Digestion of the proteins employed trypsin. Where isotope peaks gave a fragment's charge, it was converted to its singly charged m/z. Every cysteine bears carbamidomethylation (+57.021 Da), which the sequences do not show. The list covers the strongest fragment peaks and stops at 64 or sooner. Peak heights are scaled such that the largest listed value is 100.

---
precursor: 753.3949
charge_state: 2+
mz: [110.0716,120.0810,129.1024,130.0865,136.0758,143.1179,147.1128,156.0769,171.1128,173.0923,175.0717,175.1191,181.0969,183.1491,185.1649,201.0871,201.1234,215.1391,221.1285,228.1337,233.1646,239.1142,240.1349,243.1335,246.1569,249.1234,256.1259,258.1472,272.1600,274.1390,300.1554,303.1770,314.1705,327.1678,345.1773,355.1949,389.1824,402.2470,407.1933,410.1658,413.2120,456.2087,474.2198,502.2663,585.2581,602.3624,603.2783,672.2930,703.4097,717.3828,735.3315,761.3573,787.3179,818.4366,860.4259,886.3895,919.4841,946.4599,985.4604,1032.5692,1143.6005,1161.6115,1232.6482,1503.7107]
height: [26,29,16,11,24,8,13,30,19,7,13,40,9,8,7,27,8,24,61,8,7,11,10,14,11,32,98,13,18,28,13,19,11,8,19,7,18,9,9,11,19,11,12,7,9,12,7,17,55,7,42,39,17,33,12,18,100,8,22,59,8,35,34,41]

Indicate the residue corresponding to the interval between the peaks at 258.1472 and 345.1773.
It works out to 87.0301, which fits serine (S) (residue mass 87.0320).

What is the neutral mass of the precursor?
A neutral mass of 1504.775 Da follows from (m/z − 1.00728) × 2.

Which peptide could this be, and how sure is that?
{"KESELTTVDSQIR": "95%"}

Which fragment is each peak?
{"y1": 175.12, "b2-H2O": 240.13, "b2": 258.15, "b3-H2O": 327.17, "b3": 345.18, "b4-H2O": 456.21, "b4": 474.22, "y6": 717.38, "y7": 818.44, "y8": 919.48, "y9": 1032.57, "y10-H2O": 1143.60, "y10": 1161.61}

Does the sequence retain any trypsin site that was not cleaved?
1 found, after K1.

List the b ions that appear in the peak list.
b2, b3 and b4.

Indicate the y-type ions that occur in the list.
y1, y6, y7, y8, y9 and y10.